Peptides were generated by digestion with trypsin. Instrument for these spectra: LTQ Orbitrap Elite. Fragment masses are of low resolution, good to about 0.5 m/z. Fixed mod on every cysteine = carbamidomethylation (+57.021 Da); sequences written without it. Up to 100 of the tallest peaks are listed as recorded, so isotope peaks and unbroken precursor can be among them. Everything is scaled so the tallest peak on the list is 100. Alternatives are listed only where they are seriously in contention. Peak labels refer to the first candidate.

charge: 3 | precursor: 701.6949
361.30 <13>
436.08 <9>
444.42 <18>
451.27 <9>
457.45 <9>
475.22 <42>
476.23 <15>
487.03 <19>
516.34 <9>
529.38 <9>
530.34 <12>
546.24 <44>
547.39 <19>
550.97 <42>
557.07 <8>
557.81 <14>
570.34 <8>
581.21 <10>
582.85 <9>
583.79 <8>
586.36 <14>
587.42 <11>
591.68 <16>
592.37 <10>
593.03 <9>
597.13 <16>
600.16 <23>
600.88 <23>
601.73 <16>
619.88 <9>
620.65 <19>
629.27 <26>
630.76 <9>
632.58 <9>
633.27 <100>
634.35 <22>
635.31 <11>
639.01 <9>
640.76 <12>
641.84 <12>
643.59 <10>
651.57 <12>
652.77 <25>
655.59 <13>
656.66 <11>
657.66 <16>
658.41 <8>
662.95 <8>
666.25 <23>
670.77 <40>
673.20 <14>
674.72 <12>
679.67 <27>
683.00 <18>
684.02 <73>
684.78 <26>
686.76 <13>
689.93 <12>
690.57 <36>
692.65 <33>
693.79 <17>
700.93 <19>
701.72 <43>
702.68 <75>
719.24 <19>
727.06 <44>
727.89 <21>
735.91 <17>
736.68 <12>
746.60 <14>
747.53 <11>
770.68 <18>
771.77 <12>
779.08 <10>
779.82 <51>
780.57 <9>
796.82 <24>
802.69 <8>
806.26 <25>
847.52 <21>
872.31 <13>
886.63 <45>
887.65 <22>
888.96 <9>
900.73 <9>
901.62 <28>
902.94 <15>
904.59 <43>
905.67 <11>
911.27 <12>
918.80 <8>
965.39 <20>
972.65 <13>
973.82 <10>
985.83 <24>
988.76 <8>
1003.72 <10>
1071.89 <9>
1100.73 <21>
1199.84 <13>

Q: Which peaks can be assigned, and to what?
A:
361.30 → y3
451.27 → b8 2+
475.22 → y4
476.23 → y4 isotope
546.24 → y5
547.39 → y5 isotope
550.97 → b10 2+
633.27 → y6
634.35 → y6 isotope
651.57 → y13 2+
727.06 → b14-H2O 2+
735.91 → b14 2+
779.82 → b15 2+
847.52 → y8
900.73 → b18 2+
904.59 → y9
905.67 → y9 isotope

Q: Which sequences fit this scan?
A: KINTSEEVAQVGTISANGER - 99%

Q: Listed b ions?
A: b8, b10, b14, b15 and b18.